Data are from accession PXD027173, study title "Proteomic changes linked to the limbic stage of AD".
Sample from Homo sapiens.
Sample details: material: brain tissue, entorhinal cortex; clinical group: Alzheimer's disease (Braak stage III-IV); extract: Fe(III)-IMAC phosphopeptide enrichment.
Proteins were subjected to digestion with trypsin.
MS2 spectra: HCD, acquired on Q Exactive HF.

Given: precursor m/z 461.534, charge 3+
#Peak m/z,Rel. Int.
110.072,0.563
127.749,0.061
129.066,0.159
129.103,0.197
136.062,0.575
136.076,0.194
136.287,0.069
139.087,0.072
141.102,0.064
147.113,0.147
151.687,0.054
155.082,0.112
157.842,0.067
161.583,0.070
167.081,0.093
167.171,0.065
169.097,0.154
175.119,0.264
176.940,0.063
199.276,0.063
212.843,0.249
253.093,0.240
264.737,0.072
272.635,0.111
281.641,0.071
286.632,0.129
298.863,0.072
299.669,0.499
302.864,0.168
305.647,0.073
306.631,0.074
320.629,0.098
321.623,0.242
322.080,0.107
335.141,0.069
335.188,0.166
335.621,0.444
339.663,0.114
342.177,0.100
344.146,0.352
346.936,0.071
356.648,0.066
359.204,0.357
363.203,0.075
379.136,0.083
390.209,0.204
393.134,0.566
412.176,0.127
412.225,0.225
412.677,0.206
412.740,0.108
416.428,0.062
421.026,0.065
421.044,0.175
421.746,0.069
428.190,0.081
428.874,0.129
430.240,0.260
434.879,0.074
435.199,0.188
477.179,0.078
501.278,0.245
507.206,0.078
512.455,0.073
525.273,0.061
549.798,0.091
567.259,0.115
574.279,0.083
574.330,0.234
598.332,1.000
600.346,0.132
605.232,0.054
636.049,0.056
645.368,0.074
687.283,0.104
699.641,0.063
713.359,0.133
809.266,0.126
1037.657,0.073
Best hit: HDS[Phospho]LHDPAAPSR, secure, 99%
Explained intensity: 48%
Protein match: Ankyrin repeat and SAM domain-containing protein 1A (ANKS1A, Q92625)
Neutral mass: 1381.580 Da
Stretches of unproven order: H1-D2, S3-H5, P10-S11
Annotation:
175.119	y1
359.204	y3
430.240	y4
501.278	y5
598.332	y6
299.669	y6++
713.359	y7
253.093	b2
335.621	b5++
393.134	b6++
477.179	b8++
342.177	y3-NH3
574.279	y11-H3PO4++
435.199	b4-H3PO4
286.632	b5-H3PO4++
687.283	b6-H3PO4
344.146	b6-H3PO4++
428.190	b8-H3PO4++
428.874	parent-H3PO4+++
141.102	internal-PA-CO
169.097	internal-PA
110.072	imm H